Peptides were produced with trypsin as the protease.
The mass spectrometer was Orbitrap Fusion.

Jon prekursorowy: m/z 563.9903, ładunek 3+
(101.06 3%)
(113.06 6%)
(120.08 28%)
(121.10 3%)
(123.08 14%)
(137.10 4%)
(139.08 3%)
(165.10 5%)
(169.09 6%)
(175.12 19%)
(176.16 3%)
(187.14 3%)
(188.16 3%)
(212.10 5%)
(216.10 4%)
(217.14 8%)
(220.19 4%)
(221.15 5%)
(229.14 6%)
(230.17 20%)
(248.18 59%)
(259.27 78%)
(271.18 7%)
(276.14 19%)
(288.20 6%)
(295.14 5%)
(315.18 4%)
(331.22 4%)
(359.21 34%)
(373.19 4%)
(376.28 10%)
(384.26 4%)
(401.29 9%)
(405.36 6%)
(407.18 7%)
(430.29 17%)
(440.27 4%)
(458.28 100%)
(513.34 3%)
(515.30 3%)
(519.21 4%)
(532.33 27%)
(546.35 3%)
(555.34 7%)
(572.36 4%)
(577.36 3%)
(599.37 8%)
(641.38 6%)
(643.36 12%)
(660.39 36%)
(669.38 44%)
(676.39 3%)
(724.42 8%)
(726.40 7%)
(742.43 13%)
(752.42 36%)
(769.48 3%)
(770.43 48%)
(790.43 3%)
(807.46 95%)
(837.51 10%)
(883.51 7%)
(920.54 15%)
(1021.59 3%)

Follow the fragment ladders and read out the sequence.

At charge 3+, a precursor m/z of 563.9903 gives a neutral mass of 1688.949 Da.

The y ladder begins at 19.018 (water plus a proton) and is read from the C-terminus:
y1 175.12: +156.10 = R
y2 288.20: +113.08 = L/I
y3 401.29: +113.09 = L/I
y4 532.33: +131.04 = M
y5 660.39: +128.06 = Q
y6 807.46: +147.07 = F
y7 920.54: +113.08 = L/I
y8 1021.59: +101.05 = T
Remainder from the last y ion to MH+: 668.37 = a stretch that the mass alone does not identify

b series from the N-terminal end, starting value H+ (1.007):
b1 359.21: +358.20 = E with the terminal +229.16
b2 458.28: +99.07 = V
b3 555.34: +97.06 = P
b4 669.38: +114.04 = N
b5 770.43: +101.05 = T
b6 883.51: +113.08 = L/I

[+229.1629]-EVPNTLFQMLLR, calculated mass 1688.949 Da, is the peptide that was matched. Note that the steps do not separate L from I.

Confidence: 0.99
Explained peaks: 175.12 y1, 288.20 y2, 401.29 y3, 532.33 y4, 660.39 y5, 807.46 y6, 920.54 y7, 1021.59 y8, 359.21 b1, 458.28 b2, 555.34 b3, 669.38 b4, 770.43 b5, 883.51 b6, 271.18 y2-NH3, 384.26 y3-NH3, 515.30 y4-NH3, 643.36 y5-NH3, 790.43 y6-NH3, 440.27 b2-H2O, 752.42 b5-H2O, 331.22 a1, 430.29 a2, 742.43 a5, 212.10 internal PN, 216.10 internal NT, 276.14 internal FQ, 373.19 internal QML, 407.18 internal FQM, 120.08 immonium F, 230.17 tag ion